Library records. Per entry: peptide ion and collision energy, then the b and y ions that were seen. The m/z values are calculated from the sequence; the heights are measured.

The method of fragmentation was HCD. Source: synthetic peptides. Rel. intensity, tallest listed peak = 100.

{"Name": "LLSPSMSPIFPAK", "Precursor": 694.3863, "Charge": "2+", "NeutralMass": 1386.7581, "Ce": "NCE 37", "mz_values": [147.113, 218.150, 227.175, 314.207, 315.203, 462.271, 537.786, 672.408, 759.440, 890.480, 977.512, 1074.565, 1161.597], "intensity_values": [62, 14, 55, 9, 100, 47, 11, 48, 33, 21, 37, 24, 16], "ann": ["y1", "y2", "b2", "b3", "y3", "y4", "y10²⁺", "y6", "y7", "y8", "y9", "y10", "y11"]}

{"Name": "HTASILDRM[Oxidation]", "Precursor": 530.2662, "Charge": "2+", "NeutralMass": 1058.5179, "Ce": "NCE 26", "mz_values": [166.053, 239.114, 310.151, 322.154, 397.183, 437.181, 510.267, 550.265, 623.351, 663.349, 738.378, 750.381, 821.419, 922.466], "intensity_values": [22, 79, 8, 13, 4, 6, 5, 10, 5, 8, 7, 27, 100, 66], "ann": ["y1", "b2", "b3", "y2", "b4", "y3", "b5", "y4", "b6", "y5", "b7", "y6", "y7", "y8"]}

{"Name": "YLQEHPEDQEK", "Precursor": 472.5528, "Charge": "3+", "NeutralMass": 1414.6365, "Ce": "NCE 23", "mz_values": [147.113, 260.124, 276.155, 277.155, 336.161, 373.172, 404.214, 405.213, 441.701, 449.209, 506.223, 506.722, 519.241, 534.256, 570.252, 570.751, 626.794, 635.273, 648.284, 671.315, 745.336, 882.395, 1011.438, 1012.437, 1140.496], "intensity_values": [2, 1, 1, 22, 2, 16, 3, 3, 7, 1, 13, 7, 2, 1, 100, 64, 77, 1, 1, 3, 14, 3, 1, 1, 1], "ann": ["y1", "y4²⁺", "y2", "b2", "b5²⁺", "y6²⁺", "y3", "b3", "y7²⁺", "b7²⁺", "y8²⁺", "b8²⁺", "y4", "b4", "y9²⁺", "b9²⁺", "y10²⁺", "b10²⁺", "y5", "b5", "y6", "y7", "y8", "b8", "b9"]}

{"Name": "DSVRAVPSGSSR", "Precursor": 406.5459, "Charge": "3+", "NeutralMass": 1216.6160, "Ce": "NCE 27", "mz_values": [175.095, 175.119, 203.066, 229.622, 262.151, 265.140, 295.648, 314.674, 345.182, 349.183, 363.201, 406.204, 458.236, 458.752, 493.237, 508.286, 522.259, 529.273, 551.802, 590.289, 628.341, 812.426], "intensity_values": [1, 7, 6, 5, 4, 13, 73, 9, 1, 5, 4, 57, 12, 2, 62, 9, 1, 64, 6, 85, 100, 2], "ann": ["y3²⁺", "y1", "b2", "b4²⁺", "y2", "b5²⁺", "y6²⁺", "b6²⁺", "y7²⁺", "y3", "b7²⁺", "y4", "b4", "y9²⁺", "y5", "y10²⁺", "b11²⁺", "b5", "y11²⁺", "y6", "b6", "b8"]}

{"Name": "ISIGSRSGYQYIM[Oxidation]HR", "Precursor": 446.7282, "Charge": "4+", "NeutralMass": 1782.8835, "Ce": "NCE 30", "mz_values": [175.119, 201.123, 230.110, 286.652, 312.178, 368.184, 459.213, 490.902, 525.272, 528.596, 537.265, 557.607, 572.297, 707.338, 735.361, 735.849, 736.864, 792.391, 863.419], "intensity_values": [31, 39, 1, 5, 10, 6, 22, 2, 2, 4, 2, 2, 24, 8, 24, 100, 50, 2, 1], "ann": ["y1", "b2", "y3²⁺", "y4²⁺", "y2", "y5²⁺", "y3", "y12³⁺", "b10²⁺", "y13³⁺", "b14³⁺", "y14³⁺", "y4", "y11²⁺", "y5", "y12²⁺", "b13²⁺", "y13²⁺", "y6"]}

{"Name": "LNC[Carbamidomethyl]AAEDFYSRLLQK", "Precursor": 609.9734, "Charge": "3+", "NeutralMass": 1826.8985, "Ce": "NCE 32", "mz_values": [147.113, 228.134, 275.171, 388.165, 388.255, 454.272, 459.202, 501.340, 527.806, 530.239, 585.319, 649.841, 657.441, 664.290, 685.359, 720.878, 744.473, 800.893, 841.404, 857.914, 907.536, 1054.604, 1169.631, 1298.674, 1369.711, 1440.748], "intensity_values": [19, 56, 20, 16, 9, 4, 1, 5, 25, 1, 27, 37, 5, 3, 100, 74, 24, 86, 4, 39, 28, 20, 22, 13, 11, 5], "ann": ["y1", "b2", "y2", "b3", "y3", "y7²⁺", "b4", "y4", "y8²⁺", "b5", "y9²⁺", "y10²⁺", "y5", "b11²⁺", "y11²⁺", "y12²⁺", "y6", "y13²⁺", "b14²⁺", "y14²⁺", "y7", "y8", "y9", "y10", "y11", "y12"]}

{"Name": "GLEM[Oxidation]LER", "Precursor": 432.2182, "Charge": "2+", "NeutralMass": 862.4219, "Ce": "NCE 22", "mz_values": [171.113, 175.119, 282.644, 300.155, 304.162, 347.165, 403.707, 417.246, 447.191, 560.275, 564.281, 689.317, 693.324], "intensity_values": [43, 15, 1, 7, 18, 37, 16, 21, 5, 3, 35, 2, 100], "ann": ["b2", "y1", "y4²⁺", "b3", "y2", "y5²⁺", "y6²⁺", "y3", "b4", "b5", "y4", "b6", "y5"]}

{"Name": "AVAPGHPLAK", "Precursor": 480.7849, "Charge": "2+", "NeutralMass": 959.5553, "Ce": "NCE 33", "mz_values": [147.113, 171.113, 218.150, 242.150, 283.176, 311.687, 331.234, 360.214, 395.732, 428.287, 533.283, 565.346, 622.367, 719.420, 790.457], "intensity_values": [15, 87, 13, 12, 6, 3, 4, 100, 25, 76, 1, 11, 27, 84, 45], "ann": ["y1", "b2", "y2", "b3", "y5²⁺", "y6²⁺", "y3", "y7²⁺", "y8²⁺", "y4", "b6", "y5", "y6", "y7", "y8"]}

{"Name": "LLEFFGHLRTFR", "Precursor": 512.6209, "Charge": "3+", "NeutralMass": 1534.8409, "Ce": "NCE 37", "mz_values": [175.119, 227.175, 322.187, 346.714, 356.218, 415.243, 423.235, 443.754, 517.288, 579.336, 590.822, 655.344, 692.420, 711.886, 886.501], "intensity_values": [17, 16, 2, 1, 1, 5, 6, 13, 22, 1, 54, 100, 1, 40, 2], "ann": ["y1", "b2", "y2", "y5²⁺", "b3", "y6²⁺", "y3", "y7²⁺", "y8²⁺", "y4", "y9²⁺", "y10²⁺", "y5", "y11²⁺", "y7"]}

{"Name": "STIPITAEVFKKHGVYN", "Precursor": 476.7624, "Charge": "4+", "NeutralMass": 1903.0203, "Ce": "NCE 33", "mz_values": [133.061, 189.087, 296.124, 399.224, 496.769, 534.959, 546.303, 589.273, 594.337, 610.825, 646.343, 696.867, 717.368, 753.409, 801.936, 845.463, 992.531], "intensity_values": [63, 37, 43, 47, 21, 33, 20, 19, 12, 37, 61, 100, 19, 22, 14, 15, 23], "ann": ["y1", "b2", "y2", "b4", "y8²⁺", "y14³⁺", "y9²⁺", "y5", "b11²⁺", "y10²⁺", "y11²⁺", "y12²⁺", "y6", "y13²⁺", "y14²⁺", "y7", "y8"]}

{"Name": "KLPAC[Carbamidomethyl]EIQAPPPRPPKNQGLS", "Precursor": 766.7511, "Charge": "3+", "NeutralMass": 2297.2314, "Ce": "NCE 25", "mz_values": [242.186, 406.720, 470.750, 506.268, 554.795, 595.836, 644.362, 679.881, 729.898, 743.910, 800.452, 812.433, 840.457, 864.973, 890.998, 940.492, 944.989, 948.020, 980.507, 1011.529, 1029.033, 1085.576, 1190.664, 1287.717], "intensity_values": [21, 2, 7, 8, 4, 5, 50, 12, 6, 12, 7, 5, 7, 4, 3, 6, 13, 3, 8, 19, 100, 12, 6, 12], "ann": ["b2", "b7²⁺", "b8²⁺", "b9²⁺", "b10²⁺", "y11²⁺", "y12²⁺", "y13²⁺", "b13²⁺", "y14²⁺", "y15²⁺", "b7", "y8", "y16²⁺", "b16²⁺", "b8", "y17²⁺", "b17²⁺", "y18²⁺", "b9", "y19²⁺", "y20²⁺", "y11", "y12"]}

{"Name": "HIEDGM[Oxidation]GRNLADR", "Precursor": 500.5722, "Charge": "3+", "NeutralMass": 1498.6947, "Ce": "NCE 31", "mz_values": [175.119, 251.150, 290.146, 361.183, 380.193, 401.220, 474.267, 495.220, 503.248, 513.725, 552.241, 560.762, 570.267, 588.310, 605.785, 625.283, 663.299, 681.825], "intensity_values": [29, 44, 1, 3, 1, 4, 2, 12, 31, 1, 3, 10, 3, 5, 3, 100, 12, 60], "ann": ["y1", "b2", "y2", "y3", "b3", "y7²⁺", "y4", "b4", "y9²⁺", "b9²⁺", "b5", "y10²⁺", "b10²⁺", "y5", "b11²⁺", "y11²⁺", "b12²⁺", "y12²⁺"]}

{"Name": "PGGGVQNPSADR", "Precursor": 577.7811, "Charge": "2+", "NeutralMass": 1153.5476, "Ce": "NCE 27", "mz_values": [155.081, 175.119, 212.103, 269.124, 368.193, 496.251, 529.255, 545.268, 610.294, 659.311, 787.369, 886.438, 1000.481, 1057.502], "intensity_values": [38, 22, 28, 21, 50, 46, 25, 100, 23, 52, 86, 23, 49, 61], "ann": ["b2", "y1", "b3", "b4", "b5", "b6", "y11²⁺", "y5", "b7", "y6", "y7", "y8", "y10", "y11"]}